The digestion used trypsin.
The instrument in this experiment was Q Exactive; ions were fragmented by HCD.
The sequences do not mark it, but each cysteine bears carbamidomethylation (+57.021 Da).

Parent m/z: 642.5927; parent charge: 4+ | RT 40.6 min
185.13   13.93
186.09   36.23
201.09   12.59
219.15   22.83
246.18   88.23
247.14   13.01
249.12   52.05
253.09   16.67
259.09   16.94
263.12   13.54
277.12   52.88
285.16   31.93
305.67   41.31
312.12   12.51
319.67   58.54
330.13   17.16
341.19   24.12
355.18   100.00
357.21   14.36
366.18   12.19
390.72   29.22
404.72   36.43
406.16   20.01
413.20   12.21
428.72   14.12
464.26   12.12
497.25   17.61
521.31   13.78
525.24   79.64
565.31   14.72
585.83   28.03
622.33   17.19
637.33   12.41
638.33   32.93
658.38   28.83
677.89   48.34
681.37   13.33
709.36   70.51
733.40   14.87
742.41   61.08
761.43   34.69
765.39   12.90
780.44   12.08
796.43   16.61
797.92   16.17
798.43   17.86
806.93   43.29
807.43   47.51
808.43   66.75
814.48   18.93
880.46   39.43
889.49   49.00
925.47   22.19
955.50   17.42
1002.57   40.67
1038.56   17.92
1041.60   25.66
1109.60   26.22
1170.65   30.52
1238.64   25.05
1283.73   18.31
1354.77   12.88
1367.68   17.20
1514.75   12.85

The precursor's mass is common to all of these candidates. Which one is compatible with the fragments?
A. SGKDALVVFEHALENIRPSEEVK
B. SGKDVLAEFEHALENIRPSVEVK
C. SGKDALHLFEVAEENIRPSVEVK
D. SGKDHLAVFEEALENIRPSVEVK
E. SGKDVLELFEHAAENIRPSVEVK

The answer is D.

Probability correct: 0.99
Fragment annotation: 185.13 = int LA, 201.09 = int EA, 219.15 = int VF-CO, 246.18 = y2, 247.14 = int VF, 249.12 = int FE-CO, 253.09 = int DH, 259.09 = int EE, 263.12 = b5++, 277.12 = int FE, 312.12 = int EEA-H2O, 319.67 = b6++, 330.13 = int EEA, 355.18 = b7++, 357.21 = y3-H2O, 366.18 = int DHL, 404.72 = b8++, 406.16 = int FEE, 413.20 = int PSVE, 497.25 = a5, 521.31 = y9++, 525.24 = b5, 585.83 = y10++, 637.33 = b17+++, 638.33 = b6, 658.38 = y6, 677.89 = y12++, 681.37 = a7, 709.36 = b7, 733.40 = y13-H2O++, 742.41 = y13++, 780.44 = a8, 797.92 = y14-H2O++, 798.43 = y14-H2O++ iso1, 806.93 = y14++, 807.43 = y14++ iso1, 808.43 = b8, 814.48 = y7, 880.46 = y15++, 955.50 = b9, 1041.60 = y9, 1170.65 = y10, 1283.73 = y11, 1354.77 = y12